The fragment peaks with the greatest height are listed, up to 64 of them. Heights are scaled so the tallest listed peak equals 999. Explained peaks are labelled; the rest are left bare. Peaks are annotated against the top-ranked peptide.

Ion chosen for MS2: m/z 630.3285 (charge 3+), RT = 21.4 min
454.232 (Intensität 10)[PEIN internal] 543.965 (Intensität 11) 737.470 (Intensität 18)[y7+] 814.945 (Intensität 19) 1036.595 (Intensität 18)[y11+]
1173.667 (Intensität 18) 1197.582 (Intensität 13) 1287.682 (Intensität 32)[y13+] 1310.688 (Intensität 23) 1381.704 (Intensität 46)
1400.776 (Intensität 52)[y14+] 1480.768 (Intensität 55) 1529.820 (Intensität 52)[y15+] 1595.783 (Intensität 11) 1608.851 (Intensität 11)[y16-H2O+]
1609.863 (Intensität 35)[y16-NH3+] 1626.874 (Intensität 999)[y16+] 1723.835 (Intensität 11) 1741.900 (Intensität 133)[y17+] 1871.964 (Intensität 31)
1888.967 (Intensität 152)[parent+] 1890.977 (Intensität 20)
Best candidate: FDPEINHGGNAGLHLAVK, 90%
Formula: C84H129N25O25 | Theoretical neutral mass: 1887.9591 Da | Explained intensity: 85% | Cleavages seen: 7 of 17

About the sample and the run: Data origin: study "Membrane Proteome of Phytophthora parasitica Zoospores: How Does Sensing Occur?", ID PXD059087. Sample source (organism): Phytophthora nicotianae. Sample details: material: zoospore flagella membrane fraction; time: zoospore stage; medium: V8 liquid medium, then 2% water agar for 7 days, zoospores released in water; extract: membrane-enriched (Mem-PER), SDS-PAGE gel band in-gel tryptic digest. Proteins were proteolysed with trypsin. Run on timsTOF Pro.